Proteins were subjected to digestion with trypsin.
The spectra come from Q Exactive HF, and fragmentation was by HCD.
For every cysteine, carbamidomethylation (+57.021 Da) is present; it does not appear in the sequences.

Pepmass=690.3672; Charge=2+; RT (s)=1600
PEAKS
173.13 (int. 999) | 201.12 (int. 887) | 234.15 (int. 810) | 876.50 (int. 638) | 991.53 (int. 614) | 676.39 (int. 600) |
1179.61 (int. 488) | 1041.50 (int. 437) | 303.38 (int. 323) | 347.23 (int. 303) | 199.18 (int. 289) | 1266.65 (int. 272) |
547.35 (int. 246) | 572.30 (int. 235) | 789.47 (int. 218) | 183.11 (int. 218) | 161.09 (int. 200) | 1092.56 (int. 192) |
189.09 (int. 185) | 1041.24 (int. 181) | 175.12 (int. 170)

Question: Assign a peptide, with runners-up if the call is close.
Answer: LSSTDSLESLLSK (prob. 99%)

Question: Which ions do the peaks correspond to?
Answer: 161.09 (internal ST-CO) | 173.13 (a_2) | 183.11 (b_2-H2O) | 189.09 (internal ST) | 201.12 (b_2) | 234.15 (y_2) | 347.23 (y_3) | 547.35 (y_5) | 676.39 (y_6) | 789.47 (y_7) | 876.50 (y_8) | 991.53 (y_9) | 1179.61 (y_11) | 1266.65 (y_12)